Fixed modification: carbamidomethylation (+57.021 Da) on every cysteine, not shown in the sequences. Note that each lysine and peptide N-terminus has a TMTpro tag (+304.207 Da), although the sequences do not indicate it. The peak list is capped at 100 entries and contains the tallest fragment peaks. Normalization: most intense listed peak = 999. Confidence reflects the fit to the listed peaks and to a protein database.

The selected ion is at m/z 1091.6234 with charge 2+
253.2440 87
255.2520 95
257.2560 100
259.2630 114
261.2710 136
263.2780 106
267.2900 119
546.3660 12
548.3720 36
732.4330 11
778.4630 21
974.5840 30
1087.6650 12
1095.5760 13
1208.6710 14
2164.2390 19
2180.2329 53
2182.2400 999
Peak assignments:
- y2, 548.3720
- y4, 778.4630
- y6, 974.5840
- y7, 1087.6650
- b3, 732.4330
- b6, 1095.5760
- b7, 1208.6710
- precursor, 2182.2400
Candidate: QLWTFDLPVTEPK
ID confidence: 90%
Chemical formula: C91[13C]14H162N18[15N]4O27; Error: -0.4 ppm; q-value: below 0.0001; Residues the ladder does not order: Q1-W3, T4-D6, P8-V9, T10-E11, P12-K13

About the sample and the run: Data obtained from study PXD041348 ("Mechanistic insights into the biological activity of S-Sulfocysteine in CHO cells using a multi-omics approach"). The sample originates from Cricetulus griseus. Protease for the digest: trypsin. The instrument used was timsTOF Pro.